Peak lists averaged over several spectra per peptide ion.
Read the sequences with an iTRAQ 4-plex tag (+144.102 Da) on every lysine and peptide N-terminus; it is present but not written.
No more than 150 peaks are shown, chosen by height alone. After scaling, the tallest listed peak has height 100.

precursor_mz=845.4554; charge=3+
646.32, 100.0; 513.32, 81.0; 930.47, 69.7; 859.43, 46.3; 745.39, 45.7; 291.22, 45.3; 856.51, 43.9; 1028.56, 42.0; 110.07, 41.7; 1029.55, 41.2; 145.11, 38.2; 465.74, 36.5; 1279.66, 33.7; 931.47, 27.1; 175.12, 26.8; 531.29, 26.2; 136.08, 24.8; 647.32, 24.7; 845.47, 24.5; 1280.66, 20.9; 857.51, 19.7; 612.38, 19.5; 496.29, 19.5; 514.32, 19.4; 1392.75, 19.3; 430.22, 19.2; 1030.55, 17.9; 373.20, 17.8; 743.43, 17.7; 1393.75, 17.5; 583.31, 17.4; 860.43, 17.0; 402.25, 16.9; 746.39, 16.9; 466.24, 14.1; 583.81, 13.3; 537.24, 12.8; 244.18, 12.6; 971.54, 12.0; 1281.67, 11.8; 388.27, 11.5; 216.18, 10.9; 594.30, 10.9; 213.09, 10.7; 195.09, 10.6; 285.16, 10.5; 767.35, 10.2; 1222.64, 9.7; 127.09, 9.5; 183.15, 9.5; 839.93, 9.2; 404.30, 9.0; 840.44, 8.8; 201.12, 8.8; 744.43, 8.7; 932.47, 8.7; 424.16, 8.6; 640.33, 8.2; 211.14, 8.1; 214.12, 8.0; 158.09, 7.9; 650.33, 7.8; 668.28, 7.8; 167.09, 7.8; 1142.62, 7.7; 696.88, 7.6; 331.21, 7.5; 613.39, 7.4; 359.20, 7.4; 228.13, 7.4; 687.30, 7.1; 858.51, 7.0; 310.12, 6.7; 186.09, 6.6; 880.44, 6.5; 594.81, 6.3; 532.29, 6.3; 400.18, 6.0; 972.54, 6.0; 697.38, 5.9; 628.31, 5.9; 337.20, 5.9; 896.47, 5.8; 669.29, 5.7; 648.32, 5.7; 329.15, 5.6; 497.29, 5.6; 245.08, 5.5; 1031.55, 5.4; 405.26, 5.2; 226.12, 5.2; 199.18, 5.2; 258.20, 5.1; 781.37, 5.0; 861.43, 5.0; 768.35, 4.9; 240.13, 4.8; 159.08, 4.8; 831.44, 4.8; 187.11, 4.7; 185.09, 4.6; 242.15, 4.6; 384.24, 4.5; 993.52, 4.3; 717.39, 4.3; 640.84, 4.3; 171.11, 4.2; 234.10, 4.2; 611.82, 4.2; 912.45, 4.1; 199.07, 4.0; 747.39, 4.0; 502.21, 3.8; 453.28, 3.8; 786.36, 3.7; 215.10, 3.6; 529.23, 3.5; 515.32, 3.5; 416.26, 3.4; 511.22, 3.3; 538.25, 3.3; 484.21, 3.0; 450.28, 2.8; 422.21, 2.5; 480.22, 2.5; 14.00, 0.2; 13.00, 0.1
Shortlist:
1. VSAEDVNAVILGGHGDLMVPLQR | almost certain, 99%
PTMs: only the fixed ones
Formula: C107[13C]3H184N31[15N]O34S
Theoretical neutral mass: 2533.3444 Da
Bond coverage: 20 of 22
Interpreted peaks:
- y1, 175.12
- y3, 416.26
- y4, 513.32
- y5, 612.38
- y6, 743.43
- y7, 856.51
- y8, 971.54
- y9, 1028.56
- y10++, 583.31
- y11, 1222.64
- y11++, 611.82
- y12, 1279.66
- y12++, 640.33
- y13, 1392.75
- y13++, 696.88
- b1, 244.18
- b2, 331.21
- b3, 402.25
- b4, 531.29
- b5, 646.32
- b6, 745.39
- b7, 859.43
- b8, 930.47
- b10, 1142.62
- b16++, 839.93
- b17++, 896.47
- y1-NH3, 158.09
- y4-NH3, 496.29
- b3-H2O, 384.24
- b5-H2O, 628.31
- b8-H2O, 912.45
- a1, 216.18
- a6, 717.39
- a7, 831.44
- internal SA, 159.08
- internal GH-CO, 167.09
- internal AV, 171.11
- internal PL-CO, 183.15
- internal NA, 186.09
- internal DV-CO, 187.11
- internal GH, 195.09
- internal PL, 211.14
- internal VN, 214.12
- internal DV, 215.10
- internal LGG, 228.13
- internal LQ, 242.15
- internal ED, 245.08
- internal VNA, 285.16
- internal HGD, 310.12
- internal DVN, 329.15
- internal DVNA, 400.18
- immonium H, 110.07
- intact tag, 145.11
- y4-NH3 iso1, 497.29
- y4 iso1, 514.32
- y4 iso2, 515.32
- b4 iso1, 532.29
- y10++ iso1, 583.81
- y5 iso1, 613.39
- y12++ iso1, 640.84
- b5 iso1, 647.32
- b5 iso2, 648.32
- y13++ iso1, 697.38
- y6 iso1, 744.43
- b6 iso1, 746.39
- b6 iso2, 747.39
- b16++ iso1, 840.44
- y7 iso1, 857.51
- y7 iso2, 858.51
- b7 iso1, 860.43
- b7 iso2, 861.43
- b8 iso1, 931.47
- b8 iso2, 932.47
- y8 iso1, 972.54
- y9 iso1, 1029.55
- y9 iso2, 1030.55
- y9 iso3, 1031.55
- y12 iso1, 1280.66
- y12 iso2, 1281.67
- y13 iso1, 1393.75

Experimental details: The sample is from Plasmodium falciparum. Ions fragmented via HCD.